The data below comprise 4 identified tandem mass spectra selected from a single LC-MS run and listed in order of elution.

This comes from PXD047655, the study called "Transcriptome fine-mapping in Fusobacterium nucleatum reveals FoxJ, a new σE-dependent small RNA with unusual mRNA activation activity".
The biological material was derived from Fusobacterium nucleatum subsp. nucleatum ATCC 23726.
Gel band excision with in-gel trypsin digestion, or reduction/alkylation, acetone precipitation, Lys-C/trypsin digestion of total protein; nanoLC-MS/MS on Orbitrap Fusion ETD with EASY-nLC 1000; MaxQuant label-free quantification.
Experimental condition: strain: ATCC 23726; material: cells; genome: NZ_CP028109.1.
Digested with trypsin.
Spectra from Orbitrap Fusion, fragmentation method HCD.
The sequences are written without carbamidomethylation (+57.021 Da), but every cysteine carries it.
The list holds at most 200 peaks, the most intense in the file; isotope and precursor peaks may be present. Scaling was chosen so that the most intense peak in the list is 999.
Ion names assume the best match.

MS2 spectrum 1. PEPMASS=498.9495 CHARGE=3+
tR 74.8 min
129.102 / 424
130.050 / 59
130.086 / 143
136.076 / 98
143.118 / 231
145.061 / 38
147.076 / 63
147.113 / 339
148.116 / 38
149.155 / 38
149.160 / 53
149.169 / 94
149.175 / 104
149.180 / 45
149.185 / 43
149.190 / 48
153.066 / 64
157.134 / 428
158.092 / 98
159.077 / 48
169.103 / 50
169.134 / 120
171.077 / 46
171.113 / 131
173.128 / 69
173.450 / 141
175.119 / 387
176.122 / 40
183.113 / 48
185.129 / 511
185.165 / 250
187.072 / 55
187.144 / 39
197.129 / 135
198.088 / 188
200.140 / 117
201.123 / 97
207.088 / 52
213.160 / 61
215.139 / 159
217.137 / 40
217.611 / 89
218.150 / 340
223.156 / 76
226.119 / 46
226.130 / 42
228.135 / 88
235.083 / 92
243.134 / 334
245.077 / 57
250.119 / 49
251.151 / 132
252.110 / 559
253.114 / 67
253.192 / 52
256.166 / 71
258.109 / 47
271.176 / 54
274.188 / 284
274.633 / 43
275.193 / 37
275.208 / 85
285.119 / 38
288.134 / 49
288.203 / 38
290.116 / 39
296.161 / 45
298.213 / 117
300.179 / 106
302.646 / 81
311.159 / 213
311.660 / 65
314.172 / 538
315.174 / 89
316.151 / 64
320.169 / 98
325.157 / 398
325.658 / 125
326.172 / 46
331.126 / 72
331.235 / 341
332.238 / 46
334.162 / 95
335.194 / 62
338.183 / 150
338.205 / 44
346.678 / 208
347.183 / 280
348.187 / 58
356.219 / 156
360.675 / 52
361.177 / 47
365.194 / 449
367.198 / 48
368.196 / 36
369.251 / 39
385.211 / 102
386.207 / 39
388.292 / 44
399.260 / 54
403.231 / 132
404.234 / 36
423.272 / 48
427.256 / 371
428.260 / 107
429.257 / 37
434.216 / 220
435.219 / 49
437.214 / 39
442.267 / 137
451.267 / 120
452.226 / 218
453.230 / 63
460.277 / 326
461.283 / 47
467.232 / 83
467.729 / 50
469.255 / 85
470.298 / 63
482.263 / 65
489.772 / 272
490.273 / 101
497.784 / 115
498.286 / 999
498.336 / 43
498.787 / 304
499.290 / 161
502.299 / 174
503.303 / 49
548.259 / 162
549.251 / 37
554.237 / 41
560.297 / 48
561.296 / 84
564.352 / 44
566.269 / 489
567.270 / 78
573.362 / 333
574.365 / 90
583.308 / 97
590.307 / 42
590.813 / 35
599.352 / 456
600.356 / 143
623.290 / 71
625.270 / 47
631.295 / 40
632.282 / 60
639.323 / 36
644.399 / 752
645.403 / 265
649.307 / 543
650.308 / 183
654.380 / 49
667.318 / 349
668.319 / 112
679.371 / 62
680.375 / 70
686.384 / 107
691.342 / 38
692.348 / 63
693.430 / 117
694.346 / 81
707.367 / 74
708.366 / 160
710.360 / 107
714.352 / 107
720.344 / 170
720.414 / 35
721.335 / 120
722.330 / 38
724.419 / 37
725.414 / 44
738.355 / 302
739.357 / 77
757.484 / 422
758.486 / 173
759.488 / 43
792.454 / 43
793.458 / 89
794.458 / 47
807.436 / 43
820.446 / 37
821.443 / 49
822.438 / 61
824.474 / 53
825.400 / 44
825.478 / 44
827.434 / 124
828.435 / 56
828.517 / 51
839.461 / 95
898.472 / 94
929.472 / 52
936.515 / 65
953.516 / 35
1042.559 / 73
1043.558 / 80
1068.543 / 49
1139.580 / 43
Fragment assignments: y1 +K (147.113); y2 +A (218.150); y3 +L (331.235); y4 +E (460.277); y5 +I (573.362); y6 +A (644.399); y7 +I (757.484); y8 +A (828.517); b2 +HN (252.110); b3 +I (365.194); b4 +S (452.226); b5 +N (566.269); b6 +T (667.318); b6++ (334.162); b7 +A (738.355); y1-H2O (129.102); y1-NH3 (130.086); y2-H2O (200.140); y2-NH3 (201.123); y4-H2O (442.267); b2-NH3 (235.083); b3-H2O (347.183); b4-H2O (434.216); b4-H2O++ (217.611); b5-H2O (548.259); b5-H2O++ (274.633); b6-H2O (649.307); b6-H2O++ (325.157); b7-H2O (720.344); b7-H2O++ (360.675); a6 (639.323); a7 (710.360); int(AI-CO) (157.134); int(AI) (185.129); int(IE-CO) (215.139); int(NI) (228.135); int(IE) (243.134); int(AIA) (256.166); int(AIE-H2O) (296.161); int(IAI) (298.213); int(AIE) (314.172); int(IEL) (356.219); int(AIAI) (369.251); int(IAIE) (427.256); y1 isotope (148.116); b2 isotope (253.114); int(AIE) isotope (315.174); b6-H2O++ isotope (325.658); y3 isotope (332.238); b3-H2O isotope (348.187); b7-H2O++ isotope (361.177); int(IAIE) isotope (428.260); b4-H2O isotope (435.219); b4 isotope (453.230); y4 isotope (461.283); b5 isotope (567.270); y5 isotope (574.365); y6 isotope (645.403); b6-H2O isotope (650.308); b6 isotope (668.319); b7 isotope (739.357); y7 isotope (758.486); y7 2nd isotope (759.488)
Best match: HNISNTAIAIELAK - 99%
Probably co-isolated: ISLHLNESPVEVR, 3+, precursor 498.28. Ions: y1 (175.119); y2 (274.188); y3 (403.231); b4 (451.267); y4 (502.299); b5 (564.352); y5 (599.352); y6 (686.384); b7 (807.436); y8 (929.472); y9 (1042.559)

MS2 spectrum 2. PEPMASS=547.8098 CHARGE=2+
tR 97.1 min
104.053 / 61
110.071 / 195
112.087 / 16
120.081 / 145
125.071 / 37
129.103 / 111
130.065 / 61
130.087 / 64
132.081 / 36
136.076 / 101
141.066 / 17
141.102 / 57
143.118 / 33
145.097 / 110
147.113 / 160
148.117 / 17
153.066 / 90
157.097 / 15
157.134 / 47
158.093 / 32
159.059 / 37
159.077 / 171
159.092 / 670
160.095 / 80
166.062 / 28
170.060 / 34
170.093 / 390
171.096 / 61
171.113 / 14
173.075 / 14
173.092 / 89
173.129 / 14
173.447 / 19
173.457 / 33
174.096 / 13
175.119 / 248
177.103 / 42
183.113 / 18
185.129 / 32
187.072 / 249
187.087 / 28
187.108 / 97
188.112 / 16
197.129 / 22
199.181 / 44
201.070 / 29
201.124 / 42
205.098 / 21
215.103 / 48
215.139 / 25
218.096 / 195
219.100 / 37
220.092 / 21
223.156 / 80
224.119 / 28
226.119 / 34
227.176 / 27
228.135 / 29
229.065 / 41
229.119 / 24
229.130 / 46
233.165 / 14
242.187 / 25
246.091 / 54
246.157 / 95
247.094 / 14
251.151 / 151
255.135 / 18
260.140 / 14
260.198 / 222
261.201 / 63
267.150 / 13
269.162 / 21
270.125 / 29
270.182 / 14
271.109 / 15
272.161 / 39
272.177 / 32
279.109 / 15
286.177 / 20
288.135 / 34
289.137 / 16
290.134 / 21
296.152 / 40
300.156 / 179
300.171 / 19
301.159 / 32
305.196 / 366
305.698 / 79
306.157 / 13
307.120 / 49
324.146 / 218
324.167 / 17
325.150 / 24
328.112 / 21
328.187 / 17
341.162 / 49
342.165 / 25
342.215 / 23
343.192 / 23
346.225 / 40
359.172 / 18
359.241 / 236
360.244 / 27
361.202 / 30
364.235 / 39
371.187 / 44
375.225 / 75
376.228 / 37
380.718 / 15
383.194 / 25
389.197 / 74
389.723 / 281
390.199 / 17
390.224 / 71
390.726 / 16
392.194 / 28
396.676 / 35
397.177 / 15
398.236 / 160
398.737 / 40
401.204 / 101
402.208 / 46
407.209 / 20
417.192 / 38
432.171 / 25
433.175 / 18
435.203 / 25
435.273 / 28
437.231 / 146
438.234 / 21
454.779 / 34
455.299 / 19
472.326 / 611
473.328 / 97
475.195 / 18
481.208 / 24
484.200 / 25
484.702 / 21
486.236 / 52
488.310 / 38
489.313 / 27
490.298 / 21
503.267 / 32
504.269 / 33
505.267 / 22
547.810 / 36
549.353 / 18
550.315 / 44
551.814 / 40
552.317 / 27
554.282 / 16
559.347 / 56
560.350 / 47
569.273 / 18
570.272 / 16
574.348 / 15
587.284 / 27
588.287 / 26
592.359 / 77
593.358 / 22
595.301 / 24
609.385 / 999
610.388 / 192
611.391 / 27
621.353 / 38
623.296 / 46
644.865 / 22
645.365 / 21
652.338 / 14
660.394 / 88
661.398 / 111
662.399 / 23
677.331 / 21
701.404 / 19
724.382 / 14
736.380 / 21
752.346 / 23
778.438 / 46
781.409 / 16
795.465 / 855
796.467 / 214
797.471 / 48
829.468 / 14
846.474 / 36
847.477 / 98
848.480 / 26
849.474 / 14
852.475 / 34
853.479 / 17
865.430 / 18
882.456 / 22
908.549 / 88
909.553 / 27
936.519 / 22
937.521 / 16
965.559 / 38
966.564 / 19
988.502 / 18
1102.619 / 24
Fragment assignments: y1 +R (175.119); y2 +A (246.157); y3 +L (359.241); y4 +L (472.326); y5 +H (609.385); y5++ (305.196); y6 +W (795.465); y6++ (398.236); y7 +I (908.549); y7++ (454.779); y8++ +A (490.298); b2 +DA (187.072); b3 +I (300.156); b4 +W (486.236); b5 +H (623.296); b6 +L (736.380); y1-NH3 (158.093); y2-NH3 (229.130); y3-NH3 (342.215); y4-NH3 (455.299); y5-NH3 (592.359); y6-NH3 (778.438); y6-NH3++ (389.723); a2 (159.077); a3 (272.161); a5 (595.301); precursor++ (547.810); int(AI-CO) (157.134); int(AI) (185.129); int(LL-CO) (199.181); int(HL-CO) (223.156); int(LL) (227.176); int(HL) (251.151); int(IW-CO) (272.177); int(WH-CO) (296.152); int(IW) (300.171); int(WH) (324.146); int(HLL) (364.235); int(HLLA) (435.273); int(IWH) (437.231); int(IWHL) (550.315); immonium H (110.071); immonium R-NH3 (112.087); immonium W (159.092); immonium W isotope (160.095); b3 isotope (301.159); y5++ isotope (305.698); int(WH) isotope (325.150); y3 isotope (360.244); y6-NH3++ isotope (390.224); y6-NH3++ 2nd isotope (390.726); y6++ isotope (398.737); int(IWH) isotope (438.234); y4 isotope (473.328); y5-NH3 isotope (593.358); y5 isotope (610.388); y5 2nd isotope (611.391); y6 isotope (796.467); y6 2nd isotope (797.471); y7 isotope (909.553)
Best match: DAIWHLLAR - 99%
Probably co-isolated: NMWTALDIK, 2+, precursor 546.28. Ions: y1 (147.113); b2 (246.091); y2 (260.198); y3 (375.225); b3 (432.171); y4 (488.310); y5 (559.347); y6 (660.394); y7 (846.474)

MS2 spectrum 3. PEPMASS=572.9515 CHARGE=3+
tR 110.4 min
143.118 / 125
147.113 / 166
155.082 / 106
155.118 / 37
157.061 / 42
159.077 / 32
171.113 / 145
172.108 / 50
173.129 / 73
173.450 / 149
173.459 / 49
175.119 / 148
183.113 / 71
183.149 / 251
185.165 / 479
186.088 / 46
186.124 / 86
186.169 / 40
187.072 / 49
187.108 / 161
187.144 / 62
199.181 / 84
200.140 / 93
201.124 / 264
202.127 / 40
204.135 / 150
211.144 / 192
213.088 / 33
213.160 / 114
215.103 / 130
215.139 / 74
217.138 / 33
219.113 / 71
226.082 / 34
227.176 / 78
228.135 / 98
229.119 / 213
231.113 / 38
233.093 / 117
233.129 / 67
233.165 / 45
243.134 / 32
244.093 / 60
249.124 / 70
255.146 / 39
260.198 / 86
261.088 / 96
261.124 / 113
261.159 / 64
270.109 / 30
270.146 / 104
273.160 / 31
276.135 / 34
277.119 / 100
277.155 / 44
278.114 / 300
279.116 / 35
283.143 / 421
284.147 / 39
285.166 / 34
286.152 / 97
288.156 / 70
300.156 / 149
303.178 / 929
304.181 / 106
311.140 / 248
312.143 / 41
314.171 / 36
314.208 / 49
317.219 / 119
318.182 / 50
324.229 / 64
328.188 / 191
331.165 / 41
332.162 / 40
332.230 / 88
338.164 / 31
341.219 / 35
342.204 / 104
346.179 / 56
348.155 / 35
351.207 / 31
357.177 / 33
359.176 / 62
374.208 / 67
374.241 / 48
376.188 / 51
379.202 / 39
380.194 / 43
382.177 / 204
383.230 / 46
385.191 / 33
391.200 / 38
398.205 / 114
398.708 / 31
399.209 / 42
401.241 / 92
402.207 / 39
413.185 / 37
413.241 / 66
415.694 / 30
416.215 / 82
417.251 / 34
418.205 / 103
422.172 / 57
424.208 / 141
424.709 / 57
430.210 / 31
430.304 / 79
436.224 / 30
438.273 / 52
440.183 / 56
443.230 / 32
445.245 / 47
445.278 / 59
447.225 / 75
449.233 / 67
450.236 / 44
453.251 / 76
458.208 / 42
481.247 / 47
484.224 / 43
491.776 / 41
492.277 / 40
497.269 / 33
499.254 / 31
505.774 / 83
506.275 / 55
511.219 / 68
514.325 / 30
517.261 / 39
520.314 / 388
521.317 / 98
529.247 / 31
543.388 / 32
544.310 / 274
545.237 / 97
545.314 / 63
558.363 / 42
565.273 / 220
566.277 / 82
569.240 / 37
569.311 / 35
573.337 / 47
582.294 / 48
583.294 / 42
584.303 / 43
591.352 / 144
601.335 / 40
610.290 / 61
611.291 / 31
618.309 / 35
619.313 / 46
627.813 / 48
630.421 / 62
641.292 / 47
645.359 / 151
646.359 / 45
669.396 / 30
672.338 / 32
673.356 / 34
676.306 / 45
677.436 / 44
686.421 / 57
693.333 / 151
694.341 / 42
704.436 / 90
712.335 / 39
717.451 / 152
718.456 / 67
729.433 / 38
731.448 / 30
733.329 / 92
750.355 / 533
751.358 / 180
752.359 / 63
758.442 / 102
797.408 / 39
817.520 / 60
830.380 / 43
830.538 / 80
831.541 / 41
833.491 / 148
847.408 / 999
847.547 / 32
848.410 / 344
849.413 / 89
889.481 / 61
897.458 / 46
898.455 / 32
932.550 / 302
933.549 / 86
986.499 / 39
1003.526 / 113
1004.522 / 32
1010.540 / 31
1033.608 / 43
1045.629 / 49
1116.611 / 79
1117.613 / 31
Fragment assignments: y1 +R (175.119); y2 +Q (303.178); y3 +D (418.205); y4 +F (565.273); y4++ (283.143); y5 +Q (693.333); y6 +G (750.355); y7 +P (847.408); y7++ (424.208); b2 +YF (311.140); b3 +A (382.177); b4 +V (481.247); b5 +E (610.290); y2-H2O (285.166); y2-NH3 (286.152); y5-NH3 (676.306); y5-H2O++ (338.164); y6-NH3 (733.329); y7-NH3 (830.380); y7-NH3++ (415.694); a4 (453.251); a5 (582.294); int(AVE) (300.156); int(FAV) (318.182); int(VEF) (376.188); int(PGQF) (430.210); int(FAVE) (447.225); int(PGQFD) (545.237); y2 isotope (304.181); b2 isotope (312.143); y7++ isotope (424.709); y4 isotope (566.277); b5 isotope (611.291); y5 isotope (694.341); y6 isotope (751.358); y6 2nd isotope (752.359); y7 isotope (848.410); y7 2nd isotope (849.413)
Best match: YFAVEFLPGQFDQR - 99%

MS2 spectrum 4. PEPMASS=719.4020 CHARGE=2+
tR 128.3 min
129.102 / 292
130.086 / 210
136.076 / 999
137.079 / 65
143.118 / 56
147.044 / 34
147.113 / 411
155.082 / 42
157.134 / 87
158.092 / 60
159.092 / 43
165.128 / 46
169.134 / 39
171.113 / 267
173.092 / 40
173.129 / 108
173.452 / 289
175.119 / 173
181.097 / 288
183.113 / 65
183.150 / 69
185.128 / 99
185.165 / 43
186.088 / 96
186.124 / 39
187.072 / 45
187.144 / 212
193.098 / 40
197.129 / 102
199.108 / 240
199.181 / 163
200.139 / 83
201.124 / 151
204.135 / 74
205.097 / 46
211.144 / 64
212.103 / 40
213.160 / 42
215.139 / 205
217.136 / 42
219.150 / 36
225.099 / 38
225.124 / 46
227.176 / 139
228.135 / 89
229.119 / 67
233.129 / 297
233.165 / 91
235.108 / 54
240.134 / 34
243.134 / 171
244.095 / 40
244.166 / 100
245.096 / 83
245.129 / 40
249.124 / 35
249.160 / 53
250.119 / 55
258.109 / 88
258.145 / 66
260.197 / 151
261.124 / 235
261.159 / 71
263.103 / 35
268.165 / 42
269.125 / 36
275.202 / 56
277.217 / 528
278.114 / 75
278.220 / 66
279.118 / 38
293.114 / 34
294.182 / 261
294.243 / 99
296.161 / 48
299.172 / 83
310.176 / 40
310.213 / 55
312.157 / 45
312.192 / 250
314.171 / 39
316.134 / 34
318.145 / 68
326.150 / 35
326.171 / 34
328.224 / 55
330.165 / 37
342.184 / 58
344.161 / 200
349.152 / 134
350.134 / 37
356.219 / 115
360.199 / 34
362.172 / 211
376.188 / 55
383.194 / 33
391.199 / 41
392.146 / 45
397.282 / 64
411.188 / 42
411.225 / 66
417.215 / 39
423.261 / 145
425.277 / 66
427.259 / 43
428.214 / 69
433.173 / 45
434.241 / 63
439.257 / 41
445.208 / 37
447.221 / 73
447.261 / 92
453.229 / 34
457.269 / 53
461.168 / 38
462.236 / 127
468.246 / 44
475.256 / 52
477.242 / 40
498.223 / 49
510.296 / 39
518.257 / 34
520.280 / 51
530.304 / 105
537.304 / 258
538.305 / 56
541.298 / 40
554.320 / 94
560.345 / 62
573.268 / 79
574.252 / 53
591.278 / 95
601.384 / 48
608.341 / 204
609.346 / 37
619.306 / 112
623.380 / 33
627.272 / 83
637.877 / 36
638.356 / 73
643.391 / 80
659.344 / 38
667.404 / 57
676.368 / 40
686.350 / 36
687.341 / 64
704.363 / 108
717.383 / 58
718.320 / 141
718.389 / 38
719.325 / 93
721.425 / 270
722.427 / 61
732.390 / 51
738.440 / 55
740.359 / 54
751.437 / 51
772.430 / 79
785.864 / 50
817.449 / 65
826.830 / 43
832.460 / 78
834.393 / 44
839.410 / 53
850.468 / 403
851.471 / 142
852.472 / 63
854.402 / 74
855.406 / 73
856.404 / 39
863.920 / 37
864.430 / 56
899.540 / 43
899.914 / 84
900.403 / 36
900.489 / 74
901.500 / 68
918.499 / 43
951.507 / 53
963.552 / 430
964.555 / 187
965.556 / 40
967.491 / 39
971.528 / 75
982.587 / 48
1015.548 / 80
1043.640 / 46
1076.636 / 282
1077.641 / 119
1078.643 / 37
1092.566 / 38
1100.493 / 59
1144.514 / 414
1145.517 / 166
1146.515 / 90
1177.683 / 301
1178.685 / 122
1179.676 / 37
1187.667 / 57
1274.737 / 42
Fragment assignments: y1 +K (147.113); y2 +I (260.197); y3 +Y (423.261); y4 +N (537.304); y5 +A (608.341); y6 +L (721.425); y7 +E (850.468); y8 +L (963.552); y9 +L (1076.636); y10 +T (1177.683); y11 +P (1274.737); y11++ (637.877); b2 +YP (261.124); b3 +T (362.172); b4 +L (475.256); b6 +LE (717.383); b9 +LAN (1015.548); y1-H2O (129.102); y1-NH3 (130.086); y4-NH3 (520.280); y7-H2O (832.460); y9-NH3++ (530.304); b3-H2O (344.161); a2 (233.129); a4 (447.261); int(PTL-H2O) (294.182); int(ELA-H2O) (296.161); int(LAN) (299.172); int(TLL-H2O) (310.213); int(PTL) (312.192); int(ELA) (314.171); int(TLL) (328.224); int(ANY) (349.152); int(LLE) (356.219); int(NYI) (391.199); int(PTLL) (425.277); int(LELA) (427.259); int(ELAN) (428.214); int(TLLE) (457.269); int(LANY) (462.236); int(PTLLE) (554.320); int(PTLLEL) (667.404); immonium Y (136.076); immonium Y isotope (137.079); y4 isotope (538.305); y5 isotope (609.346); b6 isotope (718.389); y6 isotope (722.427); y7 isotope (851.471); y7 2nd isotope (852.472); y8 isotope (964.555); y8 2nd isotope (965.556); y9 isotope (1077.641); y9 2nd isotope (1078.643); y10 isotope (1178.685)
Best match: YPTLLELANYIK - 99%